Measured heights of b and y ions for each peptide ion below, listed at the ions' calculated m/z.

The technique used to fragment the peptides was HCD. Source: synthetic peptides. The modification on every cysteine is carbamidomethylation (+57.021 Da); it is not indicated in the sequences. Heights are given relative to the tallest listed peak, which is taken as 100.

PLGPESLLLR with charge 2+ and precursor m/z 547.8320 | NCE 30
175.119 / 8 [y1]
211.144 / 39 [b2]
268.166 / 17 [b3]
288.203 / 2 [y2]
401.287 / 4 [y3]
414.253 / 13 [y7++]
442.764 / 7 [y8++]
499.306 / 3 [y9++]
601.403 / 5 [y5]
730.446 / 5 [y6]
827.499 / 22 [y7]
884.520 / 100 [y8]
997.604 / 22 [y9]

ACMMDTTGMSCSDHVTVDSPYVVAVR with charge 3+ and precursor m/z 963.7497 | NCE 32
175.119 / 12 [y1]
232.075 / 100 [b2]
345.224 / 14 [y3]
363.116 / 29 [b3]
444.293 / 10 [y4]
543.361 / 5 [y5]
721.394 / 5 [y13++]
803.477 / 24 [y7]
890.509 / 57 [y8]
902.438 / 4 [y16++]
945.954 / 15 [y17++]
1005.536 / 33 [y9]
1011.475 / 8 [y18++]
1039.985 / 29 [y19++]
1090.509 / 22 [y20++]
1104.605 / 16 [y10]
1141.033 / 16 [y21++]
1198.547 / 19 [y22++]
1205.652 / 71 [y11]
1264.067 / 16 [y23++]
1304.721 / 22 [y12]
1329.587 / 10 [y24++]
1441.780 / 10 [y13]

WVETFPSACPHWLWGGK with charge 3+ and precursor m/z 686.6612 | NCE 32
147.113 / 9 [y1]
204.134 / 7 [y2]
261.156 / 30 [y3]
286.155 / 22 [b2]
415.198 / 8 [b3]
442.232 / 5 [y7++]
447.235 / 27 [y4]
490.759 / 5 [y8++]
516.245 / 3 [b4]
560.319 / 16 [y5]
570.774 / 5 [y9++]
606.293 / 6 [y10++]
649.809 / 15 [y11++]
663.314 / 1 [b5]
698.335 / 100 [y12++]
746.398 / 15 [y6]
771.869 / 16 [y13++]
822.393 / 3 [y14++]
883.457 / 8 [y7]
886.914 / 4 [y15++]
980.510 / 42 [y8]
1140.541 / 10 [y9]
1211.578 / 8 [y10]
1298.610 / 10 [y11]
1395.663 / 27 [y12]

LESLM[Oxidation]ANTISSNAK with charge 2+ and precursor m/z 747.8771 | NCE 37
147.113 / 45 [y1]
218.150 / 28 [y2]
243.134 / 93 [b2]
330.166 / 51 [b3]
332.193 / 25 [y3]
419.225 / 36 [y4]
506.257 / 100 [y5]
590.285 / 8 [b5]
619.341 / 27 [y6]
720.389 / 35 [y7]
834.432 / 35 [y8]
905.469 / 48 [y9]
989.497 / 10 [b9]
1252.620 / 9 [y12]

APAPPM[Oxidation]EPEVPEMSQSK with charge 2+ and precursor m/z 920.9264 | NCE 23
147.113 / 1 [y1]
169.097 / 1 [b2]
234.145 / 1 [y2]
240.134 / 1 [b3]
337.187 / 2 [b4]
362.203 / 1 [y3]
449.235 / 2 [y4]
580.276 / 2 [y5]
581.275 / 1 [b6]
710.318 / 5 [b7]
752.837 / 1 [y13++]
801.363 / 100 [y14++]
806.371 / 10 [y7]
807.371 / 1 [b8]
836.881 / 18 [y15++]
885.408 / 6 [y16++]
905.440 / 1 [y8]
936.413 / 1 [b9]
1035.482 / 10 [b10]
1131.535 / 8 [y10]
1261.577 / 2 [b12]
1392.617 / 1 [b13]
1479.649 / 2 [b14]
1504.666 / 4 [y13]
1601.719 / 1 [y14]

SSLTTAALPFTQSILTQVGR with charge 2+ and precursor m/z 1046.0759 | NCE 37
175.071 / 1 [b2]
175.119 / 3 [y1]
232.140 / 4 [y2]
288.155 / 2 [b3]
331.209 / 3 [y3]
389.203 / 3 [b4]
459.267 / 4 [y4]
560.315 / 5 [y5]
632.325 / 2 [b7]
673.399 / 6 [y6]
745.409 / 1 [b8]
786.483 / 2 [y7]
873.515 / 5 [y8]
1001.574 / 5 [y9]
1002.560 / 1 [y19++]
1102.621 / 6 [y10]
1249.690 / 3 [y11]
1346.743 / 100 [y12]
1459.827 / 13 [y13]
1530.864 / 13 [y14]
1601.901 / 5 [y15]
1702.949 / 2 [y16]